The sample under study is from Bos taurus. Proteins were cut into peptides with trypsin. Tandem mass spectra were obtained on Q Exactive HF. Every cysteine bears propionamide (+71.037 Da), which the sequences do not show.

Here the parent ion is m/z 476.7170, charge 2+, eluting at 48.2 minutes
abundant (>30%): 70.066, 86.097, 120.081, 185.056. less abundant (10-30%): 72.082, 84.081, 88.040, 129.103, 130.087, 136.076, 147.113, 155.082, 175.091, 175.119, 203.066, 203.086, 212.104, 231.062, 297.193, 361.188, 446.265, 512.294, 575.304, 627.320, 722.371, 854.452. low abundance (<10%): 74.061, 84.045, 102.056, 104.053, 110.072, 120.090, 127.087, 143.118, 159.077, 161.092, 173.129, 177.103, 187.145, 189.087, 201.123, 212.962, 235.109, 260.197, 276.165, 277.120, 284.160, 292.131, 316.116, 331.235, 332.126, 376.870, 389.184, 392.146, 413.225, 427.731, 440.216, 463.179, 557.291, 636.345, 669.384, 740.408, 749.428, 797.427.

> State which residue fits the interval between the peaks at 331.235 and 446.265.
Delta = 115.030; match: aspartate (D) (residue mass 115.027).

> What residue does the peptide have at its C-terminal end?
Lysine, K.

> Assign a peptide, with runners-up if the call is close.
1. DDFEDALK: near certain

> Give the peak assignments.
147.113 = y1, 260.197 = y2, 331.235 = y3, 446.265 = y4, 575.304 = y5, 722.371 = y6, 231.062 = b2, 129.103 = y1-H2O, 130.087 = y1-NH3, 557.291 = y5-H2O, 88.040 = a1, 203.066 = a2, 316.116 = internal EDA, 392.146 = internal DFE, 84.045 = Imm-E-H2O, 84.081 = Imm-K-NH3, 86.097 = Imm-L/I, 102.056 = Imm-E, 120.081 = Imm-F

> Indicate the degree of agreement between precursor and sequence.
Calculation gives m/z 476.7165, hence an error of +0.9 ppm.

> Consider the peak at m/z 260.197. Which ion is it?
The peak at m/z 260.197 is assigned to y2, which represents the last 2 residues (LK), charge 1+.